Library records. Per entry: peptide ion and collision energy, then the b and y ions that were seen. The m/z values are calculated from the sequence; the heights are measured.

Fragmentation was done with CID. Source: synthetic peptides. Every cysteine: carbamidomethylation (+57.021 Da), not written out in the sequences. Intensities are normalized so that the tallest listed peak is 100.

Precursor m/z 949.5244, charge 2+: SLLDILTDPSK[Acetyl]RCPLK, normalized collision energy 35
357.250;1 "y3"
429.234;4 "b4"
514.289;7 "y8^2"
517.280;1 "y4"
542.318;5 "b5"
622.327;1 "y10^2"
655.403;5 "b6"
673.381;3 "y5"
678.869;2 "y11^2"
735.411;13 "y12^2"
756.450;2 "b7"
792.924;3 "y13^2"
819.930;1 "b14^2"
843.487;2 "y6"
849.466;2 "y14^2"
871.477;9 "b8"
876.472;1 "b15^2"
1027.572;100 "y8"
1142.599;7 "y9"
1225.667;1 "b11"
1243.646;10 "y10"
1356.730;6 "y11"
1381.769;2 "b12"
1541.799;4 "b13"
1751.936;1 "b15"

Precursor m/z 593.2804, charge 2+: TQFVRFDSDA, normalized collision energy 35
205.082;3 "y2"
230.114;34 "b2"
292.114;4 "y3"
355.659;2 "y6^2"
377.182;14 "b3"
405.193;2 "y7^2"
407.141;3 "y4"
447.727;5 "b7^2"
476.250;12 "b4"
478.727;3 "y8^2"
491.243;11 "b8^2"
542.757;8 "y9^2"
548.757;69 "b9^2"
554.209;17 "y5"
632.352;14 "b5"
710.310;24 "y6"
779.420;12 "b6"
809.379;24 "y7"
894.447;19 "b7"
956.447;100 "y8"
981.479;17 "b8"

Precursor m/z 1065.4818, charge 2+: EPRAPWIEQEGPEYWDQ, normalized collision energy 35
383.204;2 "b3"
448.183;22 "y3"
454.241;4 "b4"
611.246;23 "y4"
737.373;9 "b6"
760.362;1 "b13^2"
837.341;44 "y6"
841.894;7 "b14^2"
850.457;24 "b7"
894.363;100 "y7"
934.934;45 "b15^2"
952.434;7 "y15^2"
979.500;20 "b8"
992.447;41 "b16^2"
1000.961;12 "y16^2"
1023.405;32 "y8"
1107.558;15 "b9"
1151.464;38 "y9"
1236.601;31 "b10"
1280.507;52 "y10"
1293.622;12 "b11"
1393.591;23 "y11"
1519.718;11 "b13"
1579.670;1 "y12"
1676.723;12 "y13"
1682.781;11 "b14"
1747.760;5 "y14"
1868.860;2 "b15"

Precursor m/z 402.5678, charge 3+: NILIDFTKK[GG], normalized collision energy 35
228.134;15 "b2"
261.156;1 "y1"
319.187;1 "y4^2"
341.218;3 "b3"
376.701;1 "y5^2"
433.243;8 "y6^2"
490.298;100 "y3"
546.327;6 "y8^2"
637.367;2 "y4"
752.394;9 "y5"

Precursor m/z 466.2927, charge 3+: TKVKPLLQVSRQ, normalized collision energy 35
147.076;3 "y1"
230.150;11 "b2"
245.143;1 "y4^2"
303.178;2 "y2"
309.172;2 "y5^2"
329.218;5 "b3"
334.229;1 "b6^2"
365.714;2 "y6^2"
390.210;16 "y3"
390.771;17 "b7^2"
422.256;2 "y7^2"
454.800;20 "b8^2"
457.313;16 "b4"
470.782;4 "y8^2"
489.278;22 "y4"
504.334;4 "b9^2"
534.830;13 "y9^2"
547.850;1 "b10^2"
584.364;100 "y10^2"
617.337;20 "y5"
625.901;10 "b11^2"
648.411;2 "y11^2"
667.450;3 "b6"
730.421;2 "y6"
780.534;5 "b7"
940.557;10 "y8"

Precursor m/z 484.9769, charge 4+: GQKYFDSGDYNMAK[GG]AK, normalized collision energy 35
147.113;2 "y1"
186.087;7 "b2"
218.150;12 "y2"
230.648;2 "y3^2"
239.126;1 "b4^2"
266.166;7 "y4^2"
312.661;6 "b5^2"
314.182;8 "b3"
331.686;12 "y5^2"
352.171;4 "y8^3"
370.174;20 "b6^2"
371.178;13 "y9^3"
388.708;8 "y6^2"
400.189;19 "y10^3"
413.690;18 "b7^2"
438.531;12 "y11^3"
442.201;6 "b8^2"
460.288;100 "y3"
470.239;45 "y7^2"
499.714;17 "b9^2"
527.753;11 "y8^2"
531.325;94 "y4"
541.908;5 "y13^3"
556.264;33 "y9^2"
573.919;15 "b14^3"
581.246;13 "b10^2"
584.607;66 "y14^3"
597.598;12 "b15^3"
599.780;30 "y10^2"
624.314;17 "b5"
627.293;13 "y15^3"
638.267;96 "b11^2"
657.293;26 "y11^2"
662.365;20 "y5"
703.788;33 "b12^2"
730.827;5 "y12^2"
739.341;12 "b6"
776.408;2 "y6"
812.359;1 "y13^2"
826.373;1 "b7"
860.375;2 "b14^2"
998.421;2 "b9"

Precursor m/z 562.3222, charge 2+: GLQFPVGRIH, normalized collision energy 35
171.113;3 "b2"
269.161;2 "y2"
299.171;27 "b3"
339.706;3 "y6^2"
413.240;7 "y7^2"
425.262;5 "y3"
428.245;2 "b8^2"
446.240;17 "b4"
477.269;12 "y8^2"
482.283;11 "y4"
484.787;3 "b9^2"
533.811;7 "y9^2"
543.293;4 "b5"
581.352;5 "y5"
642.361;4 "b6"
678.405;100 "y6"
699.382;3 "b7"
825.473;27 "y7"
855.484;4 "b8"
953.532;1 "y8"
968.568;19 "b9"

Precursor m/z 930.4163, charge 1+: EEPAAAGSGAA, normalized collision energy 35
362.167;1 "y5"
433.204;11 "y6"
498.219;2 "b5"
504.241;8 "y7"
569.257;17 "b6"
626.278;8 "b7"
672.331;83 "y9"
713.310;26 "b8"
770.332;17 "b9"
801.374;1 "y10"
841.369;100 "b10"

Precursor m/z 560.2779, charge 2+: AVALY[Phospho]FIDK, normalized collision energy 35
171.113;12 "b2"
242.150;20 "b3"
262.140;6 "y2"
355.234;10 "b4"
375.224;2 "y3"
439.707;2 "y6^2"
475.225;100 "y7^2"
522.292;9 "y4"
524.759;5 "y8^2"
598.264;6 "b5"
745.332;2 "b6"
765.322;51 "y5"
858.416;9 "b7"
878.406;33 "y6"
949.443;94 "y7"
973.443;6 "b8"

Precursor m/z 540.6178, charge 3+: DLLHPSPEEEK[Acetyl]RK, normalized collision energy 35
229.118;8 "b2"
237.163;2 "y3^2"
301.685;2 "y4^2"
342.202;2 "b3"
366.206;5 "y5^2"
473.319;1 "y3"
479.261;25 "b4"
522.770;4 "y8^2"
571.296;100 "y9^2"
576.314;2 "b5"
602.362;2 "y4"
639.826;44 "y10^2"
696.367;19 "y11^2"
731.405;2 "y5"
737.370;2 "b12^2"
889.441;3 "b8"
957.500;2 "y7"
1018.484;1 "b9"
1044.532;2 "y8"
1141.585;2 "y9"